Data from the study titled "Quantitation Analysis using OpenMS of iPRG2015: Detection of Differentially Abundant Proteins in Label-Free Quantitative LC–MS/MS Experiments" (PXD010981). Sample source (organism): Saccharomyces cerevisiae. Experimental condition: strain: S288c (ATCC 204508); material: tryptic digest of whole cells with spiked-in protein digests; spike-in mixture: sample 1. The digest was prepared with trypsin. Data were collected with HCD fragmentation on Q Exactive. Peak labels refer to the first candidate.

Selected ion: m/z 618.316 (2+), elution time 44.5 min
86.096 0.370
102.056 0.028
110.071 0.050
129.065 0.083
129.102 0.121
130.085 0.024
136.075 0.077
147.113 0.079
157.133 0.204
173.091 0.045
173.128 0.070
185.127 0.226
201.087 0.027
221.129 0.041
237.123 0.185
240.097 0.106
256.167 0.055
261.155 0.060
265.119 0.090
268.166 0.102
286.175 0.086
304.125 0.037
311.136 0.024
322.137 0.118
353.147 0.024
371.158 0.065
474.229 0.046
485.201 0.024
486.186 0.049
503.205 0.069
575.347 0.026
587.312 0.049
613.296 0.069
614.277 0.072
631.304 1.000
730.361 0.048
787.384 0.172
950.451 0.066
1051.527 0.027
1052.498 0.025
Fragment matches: 147.113 = y1 +K, 261.155 = y2 +N, 631.304 = y6, 730.361 = y7 +V, 787.384 = y8 +G, 950.451 = y9 +Y, 185.127 = b2 +LA, 286.175 = b3 +T, 129.102 = y1-H2O, 130.085 = y1-NH3, 613.296 = y6-H2O, 614.277 = y6-NH3, 268.166 = b3-H2O, 587.312 = b6-H2O, 157.133 = a2, 173.091 = int(AT), 237.123 = int(TY-CO), 265.119 = int(TY), 304.125 = int(TYG-H2O), 322.137 = int(TYG), 86.096 = imm. L/I, 102.056 = imm. E, 136.075 = imm. Y
Top hit: LATYGVPGSENK (0.99)
Molecular formula: C54H86N14O19 | Calculated mass: 1234.6194 Da | Organism: Saccharomyces cerevisiae | Observed mass: 1234.617 Da | Residues whose order the peaks leave open: L1-A2, P7-E10